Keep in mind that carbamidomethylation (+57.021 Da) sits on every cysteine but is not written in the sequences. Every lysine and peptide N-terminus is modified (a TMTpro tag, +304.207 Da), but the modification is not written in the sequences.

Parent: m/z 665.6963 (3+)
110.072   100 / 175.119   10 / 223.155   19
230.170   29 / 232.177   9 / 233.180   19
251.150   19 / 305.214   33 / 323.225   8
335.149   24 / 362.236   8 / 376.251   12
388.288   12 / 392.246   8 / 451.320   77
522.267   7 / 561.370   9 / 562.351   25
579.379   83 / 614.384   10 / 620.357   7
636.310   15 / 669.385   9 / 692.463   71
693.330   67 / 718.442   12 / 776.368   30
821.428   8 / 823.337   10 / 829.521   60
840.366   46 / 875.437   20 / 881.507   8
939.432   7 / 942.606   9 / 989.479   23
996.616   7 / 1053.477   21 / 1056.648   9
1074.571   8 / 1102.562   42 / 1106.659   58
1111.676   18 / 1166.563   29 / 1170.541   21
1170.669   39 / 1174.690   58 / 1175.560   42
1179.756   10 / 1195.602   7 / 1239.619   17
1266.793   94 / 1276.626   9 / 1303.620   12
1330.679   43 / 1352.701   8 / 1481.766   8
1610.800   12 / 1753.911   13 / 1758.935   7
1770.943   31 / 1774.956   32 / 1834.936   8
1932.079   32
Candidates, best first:
1. GCNGM[Oxidation]VNLHIQK (99%)
Modifications: oxidation on M5
Molecular formula: C72[13C]14H145N21[15N]4O24S2
Monoisotopic mass: 1994.0687 Da
Backbone bonds with an ion: 11 of 11
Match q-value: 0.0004
Protein match: CDGSH iron-sulfur domain-containing protein 1 (CISD1, A0A9F2R9L6)
Protein's organism: Python bivittatus
Neutral mass: 1994.067 Da
Order not shown by the fragments: none
Labelled peaks:
immonium H: 110.072
int LH-CO: 223.155
int LH: 251.150
whole tag: 305.214
b1+: 362.236
y1+: 451.320
b2+: 522.267
y2-H2O+: 561.370
y2-NH3+: 562.351
y2+: 579.379
b3+: 636.310
y3+: 692.463
b4+: 693.330
b5-CH4SO+: 776.368
b5-NH3+: 823.337
y4+: 829.521
b5+: 840.366
b6-CH4SO+: 875.437
b6+: 939.432
y5+: 942.606
b7-CH4SO+: 989.479
b7+: 1053.477
y6+: 1056.648
b8-CH4SO+: 1102.562
b8+: 1166.563
b9-CH4SO+: 1239.619
b9+: 1303.620
b10-CH4SO+: 1352.701

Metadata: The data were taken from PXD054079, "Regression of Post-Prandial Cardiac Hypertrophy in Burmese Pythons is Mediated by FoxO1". The material is from Python bivittatus. Peptides were generated by digestion with trypsin. Mass spectrometer: Q Exactive HF-X. Peaks come from MaxQuant's processed lists, in which most multiply charged fragments are given as 1+.